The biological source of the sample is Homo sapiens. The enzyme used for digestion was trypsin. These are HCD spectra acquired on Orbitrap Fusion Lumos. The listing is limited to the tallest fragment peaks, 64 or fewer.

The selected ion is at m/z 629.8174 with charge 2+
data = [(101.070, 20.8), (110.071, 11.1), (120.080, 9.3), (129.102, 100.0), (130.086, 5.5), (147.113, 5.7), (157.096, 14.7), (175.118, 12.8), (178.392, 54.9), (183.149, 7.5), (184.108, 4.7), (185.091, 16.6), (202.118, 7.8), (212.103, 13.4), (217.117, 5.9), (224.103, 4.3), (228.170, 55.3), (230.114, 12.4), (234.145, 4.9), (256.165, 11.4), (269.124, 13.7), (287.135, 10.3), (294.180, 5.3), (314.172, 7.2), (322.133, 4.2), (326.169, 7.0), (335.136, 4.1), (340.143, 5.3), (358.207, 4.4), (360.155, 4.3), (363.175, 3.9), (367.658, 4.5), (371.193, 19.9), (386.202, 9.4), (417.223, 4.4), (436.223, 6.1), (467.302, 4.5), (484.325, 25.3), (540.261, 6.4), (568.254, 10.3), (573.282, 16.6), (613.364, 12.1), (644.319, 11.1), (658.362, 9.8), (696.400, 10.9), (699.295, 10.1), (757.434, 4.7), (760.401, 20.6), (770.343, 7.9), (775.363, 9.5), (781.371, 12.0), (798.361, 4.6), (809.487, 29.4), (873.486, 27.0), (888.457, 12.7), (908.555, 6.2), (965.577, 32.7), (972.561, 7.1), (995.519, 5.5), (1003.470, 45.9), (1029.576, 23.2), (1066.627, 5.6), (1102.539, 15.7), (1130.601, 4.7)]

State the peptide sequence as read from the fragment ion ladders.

The neutral mass of the precursor (m/z 629.8174, 2+) is 1257.620 Da.

The y-ion series, read from the C-terminus, with a start of 19.018 (water plus a proton):
y1 147.113: +128.095 = K
y2 234.145: +87.032 = S
y4 436.223: +202.078 = a gap that may be A + M, or D + S, or T + T (this step gives no order)
y5 573.282: +137.059 = H
y6 644.319: +71.037 = A
y7 775.363: +131.044 = M
y9 1003.470: +228.107 = a gap that may be D + L/I, or E + V, or M + P (this step gives no order)
y10 1102.539: +99.069 = V
Delta mass, final y ion to intact peptide (MH+): 156.09 = V with the terminal +57.02

For the b series, read from the N-terminus and start from a proton (1.007):
b1 157.096: +156.089 = V with the terminal +57.02
b2 256.165: +99.069 = V
b3 371.193: +115.028 = D

From b 371.193, y 775.363 and the neutral mass: 113.08 = L/I

Result: (cam)-VVDLMAH[202.078 Da]SK, incomplete where a mass is shown. L stands for leucine or isoleucine, which have the same mass.

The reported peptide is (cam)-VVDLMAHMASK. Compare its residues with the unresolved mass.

MA accounts for the 202.078 gap (calc. 202.078).
Calculated mass 1257.621 Da; observed 1257.620 Da.

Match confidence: fairly high
Annotated peaks: {"110.071": "imm(H)", "129.102": "a1", "130.086": "y1-NH3", "147.113": "y1", "157.096": "b1", "217.117": "y2-NH3", "228.170": "a2", "234.145": "y2", "256.165": "b2", "340.143": "int. MAH", "371.193": "b3", "436.223": "y4", "573.282": "y5", "644.319": "y6", "775.363": "y7", "1003.470": "y9", "1102.539": "y10"}